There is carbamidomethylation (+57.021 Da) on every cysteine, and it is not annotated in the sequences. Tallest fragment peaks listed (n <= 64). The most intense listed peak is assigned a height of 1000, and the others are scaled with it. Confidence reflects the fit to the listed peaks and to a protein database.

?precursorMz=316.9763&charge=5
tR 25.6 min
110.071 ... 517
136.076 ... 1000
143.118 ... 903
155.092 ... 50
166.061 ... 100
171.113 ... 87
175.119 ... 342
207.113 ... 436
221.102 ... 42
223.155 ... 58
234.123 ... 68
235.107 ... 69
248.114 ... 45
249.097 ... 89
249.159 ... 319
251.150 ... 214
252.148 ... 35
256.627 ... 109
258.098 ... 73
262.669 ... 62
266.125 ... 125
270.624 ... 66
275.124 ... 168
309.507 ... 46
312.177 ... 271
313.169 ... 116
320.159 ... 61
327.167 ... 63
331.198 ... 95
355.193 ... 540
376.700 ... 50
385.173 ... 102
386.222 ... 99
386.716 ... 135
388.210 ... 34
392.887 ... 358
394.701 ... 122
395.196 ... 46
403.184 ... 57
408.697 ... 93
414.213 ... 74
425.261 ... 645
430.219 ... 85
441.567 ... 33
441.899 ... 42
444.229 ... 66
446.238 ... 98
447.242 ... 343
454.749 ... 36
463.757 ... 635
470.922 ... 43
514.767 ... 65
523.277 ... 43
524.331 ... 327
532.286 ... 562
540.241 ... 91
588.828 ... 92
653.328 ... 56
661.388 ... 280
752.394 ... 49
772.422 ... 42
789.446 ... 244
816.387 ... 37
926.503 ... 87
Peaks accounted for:
* 136.08 = Y immonium
* 143.12 = a2
* 425.26 = y3
* 463.76 = y7²⁺
* 532.29 = y8²⁺
* 355.19 = y8³⁺
* 110.07 = H immonium
* 207.11 = int(AY-CO)
* 392.89 = y9³⁺
* 447.24 = y10³⁺
* 175.12 = y1
* 524.33 = y4
* 661.39 = y5
* 312.18 = y2
* 789.45 = y6
* 251.15 = int(IH)
* 275.12 = int(HH)
* 386.72 = y6-NH3²⁺
* 266.13 = int(HQ)
* 331.20 = y5²⁺
* 588.83 = y9²⁺
* 540.24 = int(HHQH)
* 171.11 = b2
* 926.50 = y7
* 414.21 = int(YIH)
* 235.11 = int(AY)
* 262.67 = y4²⁺
* 223.16 = int(IH-CO)
* 403.18 = int(HHQ)
* 309.51 = y7³⁺
* 470.92 = y11³⁺
* 772.42 = y6-NH3
* 388.21 = int(IHH)
Top candidate: GLAYIHHQHVLHR, 99%
PTMs: none
Chemical formula: C72H109N25O16
Calculated mass: 1579.8484 Da
Precursor mass error: -2.1 ppm
Bond coverage: 11 of 12
Protein match: Cyclin-dependent kinase 15 (CDK15, Q96Q40)
Location: 211-223
Measured neutral mass: 1579.845 Da

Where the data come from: In terms of species, the sample is from Homo sapiens. Digestion protease: trypsin. Spectra were acquired by HCD fragmentation.